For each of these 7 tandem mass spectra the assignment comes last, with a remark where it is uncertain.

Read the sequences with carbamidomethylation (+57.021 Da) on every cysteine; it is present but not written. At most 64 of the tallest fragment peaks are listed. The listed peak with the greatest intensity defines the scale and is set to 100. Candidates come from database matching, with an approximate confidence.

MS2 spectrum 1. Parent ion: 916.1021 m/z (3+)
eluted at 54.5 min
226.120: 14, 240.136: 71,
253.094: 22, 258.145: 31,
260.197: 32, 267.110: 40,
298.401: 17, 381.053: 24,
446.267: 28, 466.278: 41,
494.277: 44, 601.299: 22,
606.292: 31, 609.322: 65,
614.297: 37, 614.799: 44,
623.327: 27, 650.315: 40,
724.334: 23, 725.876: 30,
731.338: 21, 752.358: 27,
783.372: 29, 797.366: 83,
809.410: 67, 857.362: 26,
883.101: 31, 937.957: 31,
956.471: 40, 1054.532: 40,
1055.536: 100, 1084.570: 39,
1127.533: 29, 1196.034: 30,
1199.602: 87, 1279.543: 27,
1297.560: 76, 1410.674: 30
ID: VTGVHEEATEEDIHDKFAEYGEIK [99%]
Peaks accounted for:
226.120: 14 "?", 240.136: 71 "b3-H2O+",
253.094: 22 "HD internal", 258.145: 31 "b3+",
260.197: 32 "y2+", 267.110: 40 "HE internal",
298.401: 17 "?", 381.053: 24 "?",
446.267: 28 "y4+", 466.278: 41 "a5+",
494.277: 44 "b5+", 601.299: 22 "?",
606.292: 31 "?", 609.322: 65 "y5+",
614.297: 37 "?", 614.799: 44 "?",
623.327: 27 "b6+", 650.315: 40 "?",
724.334: 23 "?", 725.876: 30 "?",
731.338: 21 "?", 752.358: 27 "b7+",
783.372: 29 "?", 797.366: 83 "?",
809.410: 67 "y7+", 857.362: 26 "?",
883.101: 31 "?", 937.957: 31 "?",
956.471: 40 "y8+", 1054.532: 40 "?",
1055.536: 100 "?", 1084.570: 39 "y9+",
1127.533: 29 "?", 1196.034: 30 "?",
1199.602: 87 "y10+", 1279.543: 27 "b12-H2O+",
1297.560: 76 "b12+", 1410.674: 30 "?"

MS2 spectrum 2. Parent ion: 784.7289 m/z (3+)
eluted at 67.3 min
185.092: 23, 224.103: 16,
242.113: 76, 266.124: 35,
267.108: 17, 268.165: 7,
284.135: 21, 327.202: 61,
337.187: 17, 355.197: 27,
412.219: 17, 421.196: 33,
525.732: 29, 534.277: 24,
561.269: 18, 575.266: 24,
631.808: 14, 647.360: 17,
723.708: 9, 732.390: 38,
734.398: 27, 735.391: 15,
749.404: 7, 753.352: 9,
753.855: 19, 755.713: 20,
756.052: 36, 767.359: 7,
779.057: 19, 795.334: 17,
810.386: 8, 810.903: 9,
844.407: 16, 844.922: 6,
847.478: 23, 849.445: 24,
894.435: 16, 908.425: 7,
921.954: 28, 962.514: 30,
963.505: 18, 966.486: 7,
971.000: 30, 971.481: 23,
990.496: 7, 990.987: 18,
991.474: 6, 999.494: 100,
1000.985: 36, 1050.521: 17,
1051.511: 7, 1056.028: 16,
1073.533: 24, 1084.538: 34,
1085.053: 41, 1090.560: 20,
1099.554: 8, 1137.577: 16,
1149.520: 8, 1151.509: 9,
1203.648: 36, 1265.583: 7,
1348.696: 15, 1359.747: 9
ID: SPGLGGGEGGSHGVIQDLSILHQH [99%]
Peaks accounted for:
185.092: 23 "b2+", 224.103: 16 "b3-H2O+",
242.113: 76 "b3+", 266.124: 35 "y2-H2O+",
267.108: 17 "y2-NH3+", 268.165: 7 "PGL internal",
284.135: 21 "y2+", 327.202: 61 "a4+",
337.187: 17 "b4-H2O+", 355.197: 27 "b4+",
412.219: 17 "b5+", 421.196: 33 "y3+",
525.732: 29 "b13++", 534.277: 24 "y4+",
561.269: 18 "?", 575.266: 24 "b14++",
631.808: 14 "b15++", 647.360: 17 "y5+",
723.708: 9 "?", 732.390: 38 "?",
734.398: 27 "y6+", 735.391: 15 "?",
749.404: 7 "?", 753.352: 9 "b17++",
753.855: 19 "?", 755.713: 20 "y23+++",
756.052: 36 "y23+++ 13C", 767.359: 7 "?",
779.057: 19 "prec-NH3+++", 795.334: 17 "?",
810.386: 8 "?", 810.903: 9 "?",
844.407: 16 "b19-H2O++", 844.922: 6 "?",
847.478: 23 "y7+", 849.445: 24 "y16++",
894.435: 16 "?", 908.425: 7 "?",
921.954: 28 "?", 962.514: 30 "y8+",
963.505: 18 "?", 966.486: 7 "b21++",
971.000: 30 "?", 971.481: 23 "?",
990.496: 7 "y20-H2O++", 990.987: 18 "y20-NH3++",
991.474: 6 "?", 999.494: 100 "y20++",
1000.985: 36 "?", 1050.521: 17 "?",
1051.511: 7 "?", 1056.028: 16 "y21++",
1073.533: 24 "y9-NH3+", 1084.538: 34 "y22++",
1085.053: 41 "?", 1090.560: 20 "y9+",
1099.554: 8 "?", 1137.577: 16 "?",
1149.520: 8 "b14+", 1151.509: 9 "?",
1203.648: 36 "y10+", 1265.583: 7 "?",
1348.696: 15 "?", 1359.747: 9 "y12+"

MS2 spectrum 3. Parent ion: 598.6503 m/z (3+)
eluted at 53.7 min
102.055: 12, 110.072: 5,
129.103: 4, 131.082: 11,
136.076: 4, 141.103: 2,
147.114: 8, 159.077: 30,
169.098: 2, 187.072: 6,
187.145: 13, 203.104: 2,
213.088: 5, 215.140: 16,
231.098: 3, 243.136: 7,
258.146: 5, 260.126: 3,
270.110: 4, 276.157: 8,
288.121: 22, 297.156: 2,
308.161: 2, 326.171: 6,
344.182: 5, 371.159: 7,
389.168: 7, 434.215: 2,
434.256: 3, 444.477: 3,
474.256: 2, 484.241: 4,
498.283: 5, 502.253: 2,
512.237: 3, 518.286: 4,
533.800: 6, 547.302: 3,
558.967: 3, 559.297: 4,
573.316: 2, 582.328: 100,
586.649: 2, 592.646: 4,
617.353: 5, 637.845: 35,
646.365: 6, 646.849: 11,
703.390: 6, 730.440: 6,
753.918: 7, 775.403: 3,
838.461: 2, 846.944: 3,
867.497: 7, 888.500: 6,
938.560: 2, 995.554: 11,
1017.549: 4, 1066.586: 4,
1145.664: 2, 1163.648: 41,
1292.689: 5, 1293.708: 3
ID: TGETLEPAGAHLVLEEK [99%]
Peaks accounted for:
102.055: 12 "E immonium", 110.072: 5 "H immonium",
129.103: 4 "y1-H2O+", 131.082: 11 "a2+",
136.076: 4 "?", 141.103: 2 "PA-CO internal",
147.114: 8 "y1+", 159.077: 30 "b2+",
169.098: 2 "PA internal", 187.072: 6 "GE internal",
187.145: 13 "TL-CO internal", 203.104: 2 "y3++",
213.088: 5 "ET-H2O internal", 215.140: 16 "TL internal",
231.098: 3 "ET internal", 243.136: 7 "LE internal",
258.146: 5 "y2-H2O+", 260.126: 3 "a3+",
270.110: 4 "b3-H2O+", 276.157: 8 "y2+",
288.121: 22 "b3+", 297.156: 2 "PAGA internal",
308.161: 2 "?", 326.171: 6 "ETL-H2O internal",
344.182: 5 "ETL internal", 371.159: 7 "b4-H2O+",
389.168: 7 "b4+", 434.215: 2 "PAGAH internal",
434.256: 3 "y7++", 444.477: 3 "?",
474.256: 2 "a5+", 484.241: 4 "b5-H2O+",
498.283: 5 "y9++", 502.253: 2 "b5+",
512.237: 3 "?", 518.286: 4 "y4+",
533.800: 6 "y10++", 547.302: 3 "PAGAHL internal",
558.967: 3 "?", 559.297: 4 "?",
573.316: 2 "y11-H2O++", 582.328: 100 "y11++",
586.649: 2 "?", 592.646: 4 "prec-H2O+++",
617.353: 5 "y5+", 637.845: 35 "y12-H2O++",
646.365: 6 "?", 646.849: 11 "y12++",
703.390: 6 "y13++", 730.440: 6 "y6+",
753.918: 7 "y14++", 775.403: 3 "?",
838.461: 2 "?", 846.944: 3 "y16++",
867.497: 7 "y7+", 888.500: 6 "?",
938.560: 2 "?", 995.554: 11 "y9+",
1017.549: 4 "?", 1066.586: 4 "y10+",
1145.664: 2 "?", 1163.648: 41 "y11+",
1292.689: 5 "y12+", 1293.708: 3 "?"

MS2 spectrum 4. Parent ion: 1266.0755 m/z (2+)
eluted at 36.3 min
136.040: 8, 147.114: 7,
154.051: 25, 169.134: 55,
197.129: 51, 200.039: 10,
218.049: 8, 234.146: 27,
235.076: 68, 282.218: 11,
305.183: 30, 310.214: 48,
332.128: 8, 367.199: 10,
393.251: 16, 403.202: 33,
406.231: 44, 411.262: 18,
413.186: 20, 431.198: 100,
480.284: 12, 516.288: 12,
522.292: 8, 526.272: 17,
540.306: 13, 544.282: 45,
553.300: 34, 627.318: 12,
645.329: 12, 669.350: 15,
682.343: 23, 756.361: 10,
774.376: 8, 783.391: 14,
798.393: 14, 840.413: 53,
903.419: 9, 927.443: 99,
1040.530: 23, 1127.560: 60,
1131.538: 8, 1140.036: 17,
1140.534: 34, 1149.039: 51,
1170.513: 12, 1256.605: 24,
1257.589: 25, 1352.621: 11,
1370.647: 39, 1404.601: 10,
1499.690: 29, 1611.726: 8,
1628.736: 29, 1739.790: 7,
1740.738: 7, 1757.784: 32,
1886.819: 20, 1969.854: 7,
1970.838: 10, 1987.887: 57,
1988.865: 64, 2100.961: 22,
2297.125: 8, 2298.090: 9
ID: SM(+15.99)PVITEEEENESLSGTEFTASK [99%]
Peaks accounted for:
136.040: 8 "?", 147.114: 7 "y1+",
154.051: 25 "?", 169.134: 55 "PV-CO internal",
197.129: 51 "PV internal", 200.039: 10 "?",
218.049: 8 "?", 234.146: 27 "y2+",
235.076: 68 "b2+", 282.218: 11 "?",
305.183: 30 "y3+", 310.214: 48 "PVI internal",
332.128: 8 "b3+", 367.199: 10 "b4-CH4SO+",
393.251: 16 "?", 403.202: 33 "a4+",
406.231: 44 "y4+", 411.262: 18 "PVIT internal",
413.186: 20 "b4-H2O+", 431.198: 100 "b4+",
480.284: 12 "b5-CH4SO+", 516.288: 12 "a5+",
522.292: 8 "?", 526.272: 17 "b5-H2O+",
540.306: 13 "PVITE internal", 544.282: 45 "b5+",
553.300: 34 "y5+", 627.318: 12 "b6-H2O+",
645.329: 12 "b6+", 669.350: 15 "PVITEE internal",
682.343: 23 "y6+", 756.361: 10 "b7-H2O+",
774.376: 8 "b7+", 783.391: 14 "y7+",
798.393: 14 "?", 840.413: 53 "y8+",
903.419: 9 "b8+", 927.443: 99 "y9+",
1040.530: 23 "y10+", 1127.560: 60 "y11+",
1131.538: 8 "?", 1140.036: 17 "y21-H2O++",
1140.534: 34 "y21-NH3++", 1149.039: 51 "y21++",
1170.513: 12 "?", 1256.605: 24 "y12+",
1257.589: 25 "?", 1352.621: 11 "?",
1370.647: 39 "y13+", 1404.601: 10 "b12+",
1499.690: 29 "y14+", 1611.726: 8 "?",
1628.736: 29 "y15+", 1739.790: 7 "?",
1740.738: 7 "y16-NH3+", 1757.784: 32 "y16+",
1886.819: 20 "y17+", 1969.854: 7 "y18-H2O+",
1970.838: 10 "y18-NH3+", 1987.887: 57 "?",
1988.865: 64 "?", 2100.961: 22 "y19+",
2297.125: 8 "?", 2298.090: 9 "?"

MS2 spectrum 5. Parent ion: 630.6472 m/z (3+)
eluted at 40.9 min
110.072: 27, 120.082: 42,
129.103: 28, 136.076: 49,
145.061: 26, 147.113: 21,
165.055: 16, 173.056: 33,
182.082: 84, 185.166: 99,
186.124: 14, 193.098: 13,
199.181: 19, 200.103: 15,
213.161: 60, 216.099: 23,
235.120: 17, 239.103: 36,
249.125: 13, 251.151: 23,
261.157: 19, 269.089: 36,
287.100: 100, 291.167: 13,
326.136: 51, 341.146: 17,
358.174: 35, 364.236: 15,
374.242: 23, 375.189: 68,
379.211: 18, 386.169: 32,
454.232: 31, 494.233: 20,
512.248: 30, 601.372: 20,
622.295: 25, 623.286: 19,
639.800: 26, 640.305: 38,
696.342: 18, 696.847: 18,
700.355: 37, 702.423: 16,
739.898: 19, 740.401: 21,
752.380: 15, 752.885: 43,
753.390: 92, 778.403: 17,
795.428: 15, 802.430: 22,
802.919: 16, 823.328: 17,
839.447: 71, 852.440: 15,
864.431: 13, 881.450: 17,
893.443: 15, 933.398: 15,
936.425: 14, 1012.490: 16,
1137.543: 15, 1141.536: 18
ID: DGNVLLHEMQIQHPTAS [99%]
Peaks accounted for:
110.072: 27 "H immonium", 120.082: 42 "?",
129.103: 28 "?", 136.076: 49 "?",
145.061: 26 "a2+", 147.113: 21 "?",
165.055: 16 "?", 173.056: 33 "b2+",
182.082: 84 "?", 185.166: 99 "?",
186.124: 14 "?", 193.098: 13 "?",
199.181: 19 "?", 200.103: 15 "?",
213.161: 60 "?", 216.099: 23 "?",
235.120: 17 "?", 239.103: 36 "?",
249.125: 13 "?", 251.151: 23 "?",
261.157: 19 "?", 269.089: 36 "b3-H2O+",
287.100: 100 "b3+", 291.167: 13 "?",
326.136: 51 "?", 341.146: 17 "?",
358.174: 35 "a4+", 364.236: 15 "LLH internal",
374.242: 23 "?", 375.189: 68 "y4+",
379.211: 18 "IQH internal", 386.169: 32 "b4+",
454.232: 31 "?", 494.233: 20 "y5-H2O+",
512.248: 30 "y5+", 601.372: 20 "?",
622.295: 25 "y6-H2O+", 623.286: 19 "y6-NH3+",
639.800: 26 "y11++", 640.305: 38 "y6+",
696.342: 18 "y12++", 696.847: 18 "y12++ 13C",
700.355: 37 "?", 702.423: 16 "?",
739.898: 19 "?", 740.401: 21 "?",
752.380: 15 "?", 752.885: 43 "y13++",
753.390: 92 "y7+", 778.403: 17 "?",
795.428: 15 "?", 802.430: 22 "?",
802.919: 16 "?", 823.328: 17 "?",
839.447: 71 "?", 852.440: 15 "?",
864.431: 13 "y8-NH3+", 881.450: 17 "y8+",
893.443: 15 "?", 933.398: 15 "?",
936.425: 14 "?", 1012.490: 16 "y9+",
1137.543: 15 "b10+", 1141.536: 18 "y10+"

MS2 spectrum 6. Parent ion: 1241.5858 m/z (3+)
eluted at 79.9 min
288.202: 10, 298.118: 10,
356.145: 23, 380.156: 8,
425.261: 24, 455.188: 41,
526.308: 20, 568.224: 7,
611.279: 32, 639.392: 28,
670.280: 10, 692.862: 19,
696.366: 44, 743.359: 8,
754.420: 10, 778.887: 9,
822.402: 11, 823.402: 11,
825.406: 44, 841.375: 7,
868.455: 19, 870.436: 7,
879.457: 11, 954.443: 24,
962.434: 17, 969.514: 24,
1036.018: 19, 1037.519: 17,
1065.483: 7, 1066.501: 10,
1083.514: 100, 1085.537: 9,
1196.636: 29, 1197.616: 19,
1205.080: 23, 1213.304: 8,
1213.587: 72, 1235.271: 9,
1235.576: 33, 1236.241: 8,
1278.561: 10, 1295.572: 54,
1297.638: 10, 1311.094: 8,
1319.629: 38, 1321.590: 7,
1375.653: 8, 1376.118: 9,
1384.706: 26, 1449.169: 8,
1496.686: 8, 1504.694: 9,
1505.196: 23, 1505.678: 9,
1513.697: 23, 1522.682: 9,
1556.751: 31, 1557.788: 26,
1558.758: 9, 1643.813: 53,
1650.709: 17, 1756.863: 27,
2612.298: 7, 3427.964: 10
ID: ADIRIKEEEPDPEEWQLSGDSTLNTNDLTHLR via the M+1 peak [65%]; alternatively ADIR(+0.98)IKEEEPDPEEWQLSGDSTLNTNDLTHLR [25%]
Peaks accounted for, assuming the first:
288.202: 10 "y2+", 298.118: 10 "?",
356.145: 23 "EEP internal", 380.156: 8 "?",
425.261: 24 "y3+", 455.188: 41 "?",
526.308: 20 "y4+", 568.224: 7 "PDPEE internal",
611.279: 32 "?", 639.392: 28 "y5+",
670.280: 10 "PEEWQ internal", 692.862: 19 "y12++",
696.366: 44 "?", 743.359: 8 "?",
754.420: 10 "y6+", 778.887: 9 "y14++",
822.402: 11 "y15++", 823.402: 11 "?",
825.406: 44 "?", 841.375: 7 "?",
868.455: 19 "y7+", 870.436: 7 "y16-NH3++",
879.457: 11 "?", 954.443: 24 "?",
962.434: 17 "?", 969.514: 24 "y8+",
1036.018: 19 "y18++", 1037.519: 17 "?",
1065.483: 7 "?", 1066.501: 10 "?",
1083.514: 100 "b18++", 1085.537: 9 "?",
1196.636: 29 "y10+", 1197.616: 19 "?",
1205.080: 23 "y21-NH3++", 1213.304: 8 "?",
1213.587: 72 "y21++", 1235.271: 9 "prec-H2O+++",
1235.576: 33 "prec-NH3+++", 1236.241: 8 "?",
1278.561: 10 "?", 1295.572: 54 "?",
1297.638: 10 "?", 1311.094: 8 "y23-NH3++",
1319.629: 38 "y23++", 1321.590: 7 "?",
1375.653: 8 "y24-NH3++", 1376.118: 9 "?",
1384.706: 26 "y12+", 1449.169: 8 "?",
1496.686: 8 "?", 1504.694: 9 "y26-NH3++",
1505.196: 23 "y26-NH3++ 13C", 1505.678: 9 "?",
1513.697: 23 "?", 1522.682: 9 "?",
1556.751: 31 "y14+", 1557.788: 26 "?",
1558.758: 9 "?", 1643.813: 53 "y15+",
1650.709: 17 "?", 1756.863: 27 "y16+",
2612.298: 7 "?", 3427.964: 10 "?"

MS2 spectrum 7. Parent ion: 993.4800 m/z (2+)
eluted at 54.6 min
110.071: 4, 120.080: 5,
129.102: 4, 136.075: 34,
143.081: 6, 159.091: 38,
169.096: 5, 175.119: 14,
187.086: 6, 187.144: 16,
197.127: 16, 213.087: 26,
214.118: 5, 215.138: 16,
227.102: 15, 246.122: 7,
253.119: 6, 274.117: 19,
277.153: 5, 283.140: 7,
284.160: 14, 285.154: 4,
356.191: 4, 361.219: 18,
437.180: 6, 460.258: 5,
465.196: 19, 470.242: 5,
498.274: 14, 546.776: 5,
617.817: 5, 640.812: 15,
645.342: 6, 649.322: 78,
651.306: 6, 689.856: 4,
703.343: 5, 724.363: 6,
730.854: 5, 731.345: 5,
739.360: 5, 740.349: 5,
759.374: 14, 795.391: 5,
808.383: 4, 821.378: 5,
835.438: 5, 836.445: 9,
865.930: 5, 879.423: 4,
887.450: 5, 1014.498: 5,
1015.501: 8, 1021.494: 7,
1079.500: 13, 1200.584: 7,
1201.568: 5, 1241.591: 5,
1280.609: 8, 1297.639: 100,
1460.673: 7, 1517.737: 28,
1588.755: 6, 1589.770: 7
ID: (+42.01)-AAAAAAGYPGQQQNFHSVR [99%]
Peaks accounted for:
110.071: 4 "H immonium", 120.080: 5 "F immonium",
129.102: 4 "?", 136.075: 34 "Y immonium",
143.081: 6 "AA internal", 159.091: 38 "?",
169.096: 5 "?", 175.119: 14 "y1+",
187.086: 6 "?", 187.144: 16 "?",
197.127: 16 "?", 213.087: 26 "?",
214.118: 5 "AAA internal", 215.138: 16 "?",
227.102: 15 "?", 246.122: 7 "?",
253.119: 6 "?", 274.117: 19 "?",
277.153: 5 "?", 283.140: 7 "PGQ internal",
284.160: 14 "?", 285.154: 4 "AAAA internal",
356.191: 4 "?", 361.219: 18 "y3+",
437.180: 6 "?", 460.258: 5 "?",
465.196: 19 "?", 470.242: 5 "?",
498.274: 14 "y4+", 546.776: 5 "?",
617.817: 5 "?", 640.812: 15 "y11-NH3++",
645.342: 6 "y5+", 649.322: 78 "y11++",
651.306: 6 "?", 689.856: 4 "?",
703.343: 5 "?", 724.363: 6 "?",
730.854: 5 "y12++", 731.345: 5 "?",
739.360: 5 "?", 740.349: 5 "?",
759.374: 14 "y13++", 795.391: 5 "?",
808.383: 4 "?", 821.378: 5 "?",
835.438: 5 "?", 836.445: 9 "?",
865.930: 5 "y16++", 879.423: 4 "?",
887.450: 5 "y7+", 1014.498: 5 "?",
1015.501: 8 "y8+", 1021.494: 7 "?",
1079.500: 13 "?", 1200.584: 7 "y10+",
1201.568: 5 "?", 1241.591: 5 "?",
1280.609: 8 "y11-NH3+", 1297.639: 100 "y11+",
1460.673: 7 "?", 1517.737: 28 "y13+",
1588.755: 6 "y14+", 1589.770: 7 "y14+ 13C"

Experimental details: Source organism: Homo sapiens. Fragmentation method: HCD.